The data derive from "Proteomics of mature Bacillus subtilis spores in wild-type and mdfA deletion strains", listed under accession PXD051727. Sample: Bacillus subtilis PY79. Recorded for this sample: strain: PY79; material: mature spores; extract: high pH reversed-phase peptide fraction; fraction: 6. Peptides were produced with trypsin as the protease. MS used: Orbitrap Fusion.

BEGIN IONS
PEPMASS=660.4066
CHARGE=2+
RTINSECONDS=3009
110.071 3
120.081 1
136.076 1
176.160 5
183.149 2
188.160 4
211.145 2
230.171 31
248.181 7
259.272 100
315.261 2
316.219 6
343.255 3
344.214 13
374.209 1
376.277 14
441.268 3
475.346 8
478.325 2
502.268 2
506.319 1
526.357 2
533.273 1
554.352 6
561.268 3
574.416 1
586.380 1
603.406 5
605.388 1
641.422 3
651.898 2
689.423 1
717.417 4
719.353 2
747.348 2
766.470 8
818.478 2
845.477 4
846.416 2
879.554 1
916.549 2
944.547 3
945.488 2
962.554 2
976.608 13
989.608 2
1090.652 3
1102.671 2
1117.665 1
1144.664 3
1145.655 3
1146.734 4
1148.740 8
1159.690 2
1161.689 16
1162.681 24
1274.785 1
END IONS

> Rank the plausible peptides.
[TMT6plex]-NPLYQVK[TMT6plex]
Confidence: 99%

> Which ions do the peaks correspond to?
136.076 [immonium Y], 230.171 [whole tag], 316.219 [a1], 344.214 [b1], 374.209 [int. PLY], 376.277 [y1], 441.268 [b2], 475.346 [y2], 502.268 [int. PLYQ], 526.357 [a3], 554.352 [b3], 586.380 [y3-NH3], 603.406 [y3], 651.898 [p-NH3^2], 689.423 [a4], 717.417 [b4], 766.470 [y4], 845.477 [b5], 879.554 [y5], 916.549 [a6], 944.547 [b6], 976.608 [y6]

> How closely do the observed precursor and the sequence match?
Theoretical m/z 660.4080; mass error -2.1 ppm.

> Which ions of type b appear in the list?
b1, b2, b3, b4, b5 and b6.

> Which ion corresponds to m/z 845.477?
m/z 845.477 is b5: the first 5 residues (NPLYQ), charge 1+.

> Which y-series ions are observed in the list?
y1, y2, y3, y4, y5 and y6.